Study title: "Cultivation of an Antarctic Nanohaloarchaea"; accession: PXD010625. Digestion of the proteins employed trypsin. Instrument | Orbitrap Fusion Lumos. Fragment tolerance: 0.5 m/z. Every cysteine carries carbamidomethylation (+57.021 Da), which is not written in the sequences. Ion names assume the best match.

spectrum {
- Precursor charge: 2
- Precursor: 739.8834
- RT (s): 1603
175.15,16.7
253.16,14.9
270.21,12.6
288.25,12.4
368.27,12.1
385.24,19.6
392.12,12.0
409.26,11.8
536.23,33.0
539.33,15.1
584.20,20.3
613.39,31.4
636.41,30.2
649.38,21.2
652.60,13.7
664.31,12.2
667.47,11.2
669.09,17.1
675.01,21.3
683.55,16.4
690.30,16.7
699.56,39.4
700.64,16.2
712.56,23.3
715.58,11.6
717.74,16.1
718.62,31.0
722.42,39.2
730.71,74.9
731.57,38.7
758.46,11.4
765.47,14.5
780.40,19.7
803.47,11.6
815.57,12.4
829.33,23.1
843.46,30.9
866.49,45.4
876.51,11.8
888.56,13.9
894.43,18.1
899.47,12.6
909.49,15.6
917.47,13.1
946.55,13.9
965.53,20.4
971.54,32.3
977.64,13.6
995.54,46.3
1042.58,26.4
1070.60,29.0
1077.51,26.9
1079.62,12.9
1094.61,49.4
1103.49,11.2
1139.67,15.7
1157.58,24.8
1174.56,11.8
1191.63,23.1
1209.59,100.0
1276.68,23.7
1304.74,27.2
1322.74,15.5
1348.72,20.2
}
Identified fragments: y(1) = 175.15 | b(2)-NH3 = 253.16 | b(2) = 270.21 | b(3)-NH3 = 368.27 | b(3) = 385.24 | y(3) = 409.26 | b(5) = 613.39 | y(5) = 636.41 | y(11)^2 = 683.55 | precursor-H2O^2 = 730.71 | y(6) = 765.47 | b(7) = 843.46 | y(7) = 866.49 | b(8) = 971.54 | y(8) = 995.54 | a(9) = 1042.58 | b(9) = 1070.60 | y(9) = 1094.61 | b(10)-H2O = 1139.67 | b(10) = 1157.58 | y(10)-H2O = 1191.63 | y(10) = 1209.59 | a(11) = 1276.68 | b(11) = 1304.74 | y(11)-NH3 = 1348.72
Best hit: LRDVETEQVSFR
How sure: firm, 99%
Also possible: none
Share of listed intensity explained: 51% | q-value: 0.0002 | Observed mass: 1477.752 Da | Residues the ladder does not order: none